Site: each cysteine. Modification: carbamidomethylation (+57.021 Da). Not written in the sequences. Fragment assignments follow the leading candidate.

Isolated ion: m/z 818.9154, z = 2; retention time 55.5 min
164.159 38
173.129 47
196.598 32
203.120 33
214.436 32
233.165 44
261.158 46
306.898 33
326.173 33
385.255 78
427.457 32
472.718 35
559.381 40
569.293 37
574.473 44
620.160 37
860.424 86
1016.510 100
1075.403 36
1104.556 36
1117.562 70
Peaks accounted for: a2 = 233.17 | b2 = 261.16 | internal DPL = 326.17 | y3 = 385.26 | y7 = 860.42 | y9 = 1016.51 | y10 = 1117.56
Suggested sequence: LFMQTGVSWSDPLR (good)
Mods: none; Molecular formula: C74H113N19O21S; Matched intensity: 47%; Bonds covered: 5 of 13; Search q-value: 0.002; Residues the ladder does not order: L1-F2, M3-Q4, G6-V7, S8-D11, P12-R14

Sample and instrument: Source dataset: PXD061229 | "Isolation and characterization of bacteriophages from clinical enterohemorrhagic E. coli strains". Sample conditions: organism: Escherichia phage; strain: phi315; material: CsCl-purified phage particles; shiga toxin gene: absent. Enzyme used for proteolysis: trypsin. Precursors were fragmented using HCD; instrument: Orbitrap Fusion Lumos.